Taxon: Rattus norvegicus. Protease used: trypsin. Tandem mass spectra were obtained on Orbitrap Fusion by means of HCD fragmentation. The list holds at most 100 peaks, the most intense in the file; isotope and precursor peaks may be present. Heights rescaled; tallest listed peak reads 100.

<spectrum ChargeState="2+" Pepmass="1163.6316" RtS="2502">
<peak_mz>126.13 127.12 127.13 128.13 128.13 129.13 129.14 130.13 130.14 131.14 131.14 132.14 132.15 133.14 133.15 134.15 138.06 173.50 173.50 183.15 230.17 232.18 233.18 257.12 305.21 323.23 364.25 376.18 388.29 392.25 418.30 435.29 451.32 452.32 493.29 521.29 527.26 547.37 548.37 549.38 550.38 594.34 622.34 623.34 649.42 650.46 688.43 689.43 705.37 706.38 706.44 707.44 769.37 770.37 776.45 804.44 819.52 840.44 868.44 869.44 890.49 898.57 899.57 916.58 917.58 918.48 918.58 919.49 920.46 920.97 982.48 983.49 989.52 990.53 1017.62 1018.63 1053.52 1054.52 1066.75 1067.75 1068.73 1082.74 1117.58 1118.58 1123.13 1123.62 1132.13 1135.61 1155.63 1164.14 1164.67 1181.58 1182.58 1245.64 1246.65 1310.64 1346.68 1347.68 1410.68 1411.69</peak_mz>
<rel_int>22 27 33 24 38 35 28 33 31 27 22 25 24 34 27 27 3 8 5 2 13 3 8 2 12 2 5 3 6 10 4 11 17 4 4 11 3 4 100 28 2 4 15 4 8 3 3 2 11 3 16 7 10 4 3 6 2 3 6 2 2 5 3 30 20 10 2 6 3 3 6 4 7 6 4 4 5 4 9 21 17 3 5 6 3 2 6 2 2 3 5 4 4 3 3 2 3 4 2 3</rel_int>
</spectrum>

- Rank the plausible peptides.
  [+304.2071]-SETM[+15.9949]VNAQQTPLGTPK[+304.2071]
Confidence: 0.99
Next best: none

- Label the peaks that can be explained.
  y2: 548.37
reporter ion: 128.13
reporter ion: 129.13
reporter ion: 133.14
reporter ion: 127.13
reporter ion: 130.13
reporter ion: 130.14
y6: 916.58
y2+i: 549.38
reporter ion: 129.14
reporter ion: 131.14
reporter ion: 127.12
reporter ion: 133.15
reporter ion: 134.15
reporter ion: 132.14
reporter ion: 128.13
reporter ion: 132.15
reporter ion: 131.14
reporter ion: 126.13
y6+i: 917.58
y1: 451.32
y4: 706.44
b3: 622.34
whole tag: 305.21
b2: 521.29
b4-CH4SO: 705.37
b4: 769.37
b6-CH4SO: 918.48
b1: 392.25
y3: 649.42
y4+i: 707.44
b7-CH4SO: 989.52
b5-CH4SO: 804.44
b5: 868.44
b6: 982.48
b8-CH4SO+i: 1118.58
b7-CH4SO+i: 990.53
b6-CH4SO+i: 919.49
b7: 1053.52
a1: 364.25
y6-H2O: 898.57
b8-CH4SO: 1117.58
b3+i: 623.34
b6+i: 983.49
b7+i: 1054.52
a2: 493.29
y1+i: 452.32
y7: 1017.62
y7+i: 1018.63
b4+i: 770.37
b10-CH4SO+i: 1347.68
b8: 1181.58
b8+i: 1182.58
a3: 594.34
b9-CH4SO+i: 1246.65
y6-H2O+i: 899.57
y4-H2O: 688.43
a5: 840.44
b9-CH4SO: 1245.64
b4-CH4SO+i: 706.38
b10+i: 1411.69
b10-CH4SO: 1346.68
y6+2i: 918.58
b5+i: 869.44
internal-QQ: 257.12
b10: 1410.68
y2+2i: 550.38
y4-H2O+i: 689.43
y5: 819.52

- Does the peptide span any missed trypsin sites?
  Zero.

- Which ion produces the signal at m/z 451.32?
  You are looking at y1 at m/z 451.32, which corresponds to the last residue (K), charge 1+.

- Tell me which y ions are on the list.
  y1, y2, y3, y4, y5, y6 and y7.

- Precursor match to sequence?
  The expected m/z is 1163.6320, making the error -0.4 ppm.